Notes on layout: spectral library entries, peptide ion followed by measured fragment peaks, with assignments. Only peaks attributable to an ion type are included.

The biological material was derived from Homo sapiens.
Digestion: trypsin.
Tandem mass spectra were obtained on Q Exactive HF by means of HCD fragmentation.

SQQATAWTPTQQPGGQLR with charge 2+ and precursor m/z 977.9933
101.07 (5) [immonium Q],
175.12 (9) [y1],
200.10 (5) [internal-QA],
216.10 (11) [b2],
283.14 (4) [internal-QPG],
288.20 (5) [y2],
344.16 (18) [b3],
415.19 (17) [b4],
498.24 (6) [b5-H2O],
516.24 (5) [b5],
569.27 (15) [b6-H2O],
587.28 (9) [b6],
627.36 (31) [y6],
755.42 (6) [y7],
874.41 (10) [b8],
1064.55 (5) [y10-NH3],
1081.58 (100) [y10],
1182.63 (51) [y11],
1368.71 (51) [y12],
1439.74 (21) [y13],
1540.80 (19) [y14],
1611.81 (8) [y15]
Confidence: near certain, 99%